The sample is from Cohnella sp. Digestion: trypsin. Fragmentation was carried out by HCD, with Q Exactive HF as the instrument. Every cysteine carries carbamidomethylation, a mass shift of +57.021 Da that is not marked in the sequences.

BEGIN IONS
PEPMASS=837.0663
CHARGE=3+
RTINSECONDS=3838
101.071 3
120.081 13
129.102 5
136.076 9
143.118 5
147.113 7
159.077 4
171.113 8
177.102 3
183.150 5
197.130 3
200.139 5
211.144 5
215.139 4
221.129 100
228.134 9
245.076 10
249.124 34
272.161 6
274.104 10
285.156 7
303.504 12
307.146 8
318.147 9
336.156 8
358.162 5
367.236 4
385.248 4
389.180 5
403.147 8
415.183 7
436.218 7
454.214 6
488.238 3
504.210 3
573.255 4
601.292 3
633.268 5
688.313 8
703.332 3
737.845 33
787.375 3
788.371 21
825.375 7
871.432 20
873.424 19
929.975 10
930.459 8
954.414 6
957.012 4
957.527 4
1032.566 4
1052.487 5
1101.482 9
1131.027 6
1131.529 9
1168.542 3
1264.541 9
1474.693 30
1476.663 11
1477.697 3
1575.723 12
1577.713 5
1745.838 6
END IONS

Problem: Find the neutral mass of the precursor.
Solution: Multiplying (m/z − 1.00728) by 3 gives a neutral mass of 2508.177 Da.

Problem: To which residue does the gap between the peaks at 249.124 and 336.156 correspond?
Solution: Observed 87.032, residue mass 87.032, matched to serine (S).

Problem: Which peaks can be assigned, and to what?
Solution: 120.08 -> immonium F; 129.10 -> y1-18; 136.08 -> immonium Y; 143.12 -> int(LG-28); 147.11 -> y1; 159.08 -> int(SA); 171.11 -> int(LG); 183.15 -> int(PL-28); 197.13 -> int(IT-18); 211.14 -> int(PL); 215.14 -> int(IT); 221.13 -> a2; 245.08 -> int(DE); 249.12 -> b2; 272.16 -> int(GIT); 274.10 -> int(SAD); 307.15 -> y2; 318.15 -> b3-18; 336.16 -> b3; 358.16 -> int(DEL); 385.25 -> int(LGIT); 389.18 -> b4-18; 403.15 -> int(SADE); 415.18 -> int(DELG); 454.21 -> y3; 504.21 -> b5-18; 688.31 -> y5; 737.85 -> y11^2+; 787.38 -> int(PLYFEH); 788.37 -> y12^2+; 825.38 -> y6; 873.42 -> y14^2+; 929.98 -> y15^2+; 954.41 -> y7; 1101.48 -> y8; 1131.03 -> y19^2+; 1131.53 -> y19^2+ 13C; 1264.54 -> y9; 1474.69 -> y11; 1575.72 -> y12; 1745.84 -> y14

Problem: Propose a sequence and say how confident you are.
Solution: TFSADELGITPLYFEHSFFCK
Certainty: 99%

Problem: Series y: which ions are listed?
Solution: y1, y2, y3, y5, y6, y7, y8, y9, y11, y12, y14, y15 and y19.

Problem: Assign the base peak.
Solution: The signal at m/z 221.129 is annotated a2: the first 2 residues (TF), charge 1+, minus CO.